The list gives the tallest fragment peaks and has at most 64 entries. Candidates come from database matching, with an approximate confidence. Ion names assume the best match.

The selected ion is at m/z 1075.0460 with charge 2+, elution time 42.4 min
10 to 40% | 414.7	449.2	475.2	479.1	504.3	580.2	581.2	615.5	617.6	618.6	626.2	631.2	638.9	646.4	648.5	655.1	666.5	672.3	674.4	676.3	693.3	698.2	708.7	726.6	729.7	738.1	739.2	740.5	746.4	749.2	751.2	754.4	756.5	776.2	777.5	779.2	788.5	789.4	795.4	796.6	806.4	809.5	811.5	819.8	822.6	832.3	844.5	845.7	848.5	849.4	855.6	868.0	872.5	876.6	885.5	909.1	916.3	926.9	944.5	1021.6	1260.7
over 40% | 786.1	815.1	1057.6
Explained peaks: no ion series assigned
Assignment: no confident match
Observed mass: 2148.077 Da

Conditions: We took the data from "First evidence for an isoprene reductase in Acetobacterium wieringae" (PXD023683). Experimental condition: organism: enrichment culture (Acetobacterium wieringae and Comamonas sp.); material: cells; medium: H2/bicarbonate minimal medium; treatment: no isoprene; time: 10 days. For digestion, trypsin was used. For these measurements the instrument was Orbitrap Fusion Lumos and fragmentation was done by HCD. The fragment scans are low resolution (about ±0.5 m/z).